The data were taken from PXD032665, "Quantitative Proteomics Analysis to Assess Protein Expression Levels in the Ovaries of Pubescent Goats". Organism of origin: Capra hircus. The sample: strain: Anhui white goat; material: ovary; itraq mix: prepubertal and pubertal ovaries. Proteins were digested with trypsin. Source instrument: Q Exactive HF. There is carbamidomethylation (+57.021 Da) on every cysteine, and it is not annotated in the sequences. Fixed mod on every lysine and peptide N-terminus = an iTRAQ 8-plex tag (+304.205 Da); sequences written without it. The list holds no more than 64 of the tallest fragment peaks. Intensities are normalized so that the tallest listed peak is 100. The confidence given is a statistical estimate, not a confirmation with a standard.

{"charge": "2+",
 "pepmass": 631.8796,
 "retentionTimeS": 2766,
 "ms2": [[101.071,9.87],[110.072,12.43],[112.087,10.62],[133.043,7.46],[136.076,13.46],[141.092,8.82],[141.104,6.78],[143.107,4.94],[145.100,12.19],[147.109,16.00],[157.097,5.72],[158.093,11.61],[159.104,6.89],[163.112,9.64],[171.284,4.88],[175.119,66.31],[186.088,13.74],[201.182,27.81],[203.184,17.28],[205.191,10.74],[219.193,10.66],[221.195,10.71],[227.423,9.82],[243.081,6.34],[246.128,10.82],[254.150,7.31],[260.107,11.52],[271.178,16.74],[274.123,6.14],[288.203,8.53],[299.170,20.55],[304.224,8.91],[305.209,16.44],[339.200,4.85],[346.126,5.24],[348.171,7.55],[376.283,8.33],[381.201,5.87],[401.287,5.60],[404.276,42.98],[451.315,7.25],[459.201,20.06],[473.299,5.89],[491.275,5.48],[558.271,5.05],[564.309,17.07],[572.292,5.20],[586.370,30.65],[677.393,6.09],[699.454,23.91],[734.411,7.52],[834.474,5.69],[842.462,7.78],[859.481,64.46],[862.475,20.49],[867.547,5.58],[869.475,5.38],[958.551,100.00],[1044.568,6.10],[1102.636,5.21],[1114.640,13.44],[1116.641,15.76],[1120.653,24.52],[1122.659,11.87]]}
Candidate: VCIGQILR [0.99]
Modifications: only the fixed ones
Chemical formula: C48[13C]7H99N16[15N]O14S
Calculated monoisotopic mass: 1261.7483 Da
Mass error: -2.9 ppm
Bond coverage: 7 of 7
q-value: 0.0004
Measured neutral mass: 1261.745 Da
Residues whose order the peaks leave open: none
Fragment assignments: Q immonium = 101.07, R-NH3 immonium = 112.09, C(cam) immonium = 133.04, y1-NH3 = 158.09, y1 = 175.12, int. GQ = 186.09, int. CI-CO = 246.13, y2-NH3 = 271.18, int. CI = 274.12, y2 = 288.20, int. IGQ = 299.17, a1 = 376.28, y3 = 401.29, b1 = 404.28, int. CIGQ = 459.20, b2 = 564.31, y5 = 586.37, b3 = 677.39, y6 = 699.45, b4 = 734.41, a5 = 834.47, y7-NH3 = 842.46, y7 = 859.48, b5 = 862.48